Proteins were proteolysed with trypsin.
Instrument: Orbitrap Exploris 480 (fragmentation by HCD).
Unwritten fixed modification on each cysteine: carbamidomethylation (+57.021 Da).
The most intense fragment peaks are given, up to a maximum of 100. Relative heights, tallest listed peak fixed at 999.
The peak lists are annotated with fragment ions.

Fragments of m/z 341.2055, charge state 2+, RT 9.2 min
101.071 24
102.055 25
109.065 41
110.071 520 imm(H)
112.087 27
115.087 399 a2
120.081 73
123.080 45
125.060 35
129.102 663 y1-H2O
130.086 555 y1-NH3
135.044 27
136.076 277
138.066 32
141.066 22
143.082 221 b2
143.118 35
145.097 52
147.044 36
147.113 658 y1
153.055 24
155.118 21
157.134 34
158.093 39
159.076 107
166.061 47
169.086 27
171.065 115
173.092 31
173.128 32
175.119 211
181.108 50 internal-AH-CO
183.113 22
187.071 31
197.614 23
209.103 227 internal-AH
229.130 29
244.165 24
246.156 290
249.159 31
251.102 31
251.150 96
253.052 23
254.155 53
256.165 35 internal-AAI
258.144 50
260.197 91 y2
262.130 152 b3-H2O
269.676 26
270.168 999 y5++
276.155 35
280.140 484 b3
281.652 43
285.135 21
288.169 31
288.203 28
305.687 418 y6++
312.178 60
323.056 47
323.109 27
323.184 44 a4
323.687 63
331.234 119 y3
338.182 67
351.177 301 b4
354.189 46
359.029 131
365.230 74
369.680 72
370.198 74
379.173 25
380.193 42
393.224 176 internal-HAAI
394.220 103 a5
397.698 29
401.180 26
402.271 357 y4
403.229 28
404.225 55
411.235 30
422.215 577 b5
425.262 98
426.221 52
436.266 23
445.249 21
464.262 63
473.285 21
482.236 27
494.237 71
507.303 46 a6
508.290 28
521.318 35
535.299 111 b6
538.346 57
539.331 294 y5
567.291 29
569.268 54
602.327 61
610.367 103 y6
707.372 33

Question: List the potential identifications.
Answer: AAHAAIK (99%)

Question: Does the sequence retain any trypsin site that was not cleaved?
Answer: There are none.

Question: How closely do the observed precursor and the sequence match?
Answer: From the calculated m/z, 341.2058, an error of -0.7 ppm follows.

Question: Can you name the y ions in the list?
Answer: y1, y2, y3, y4, y5 and y6.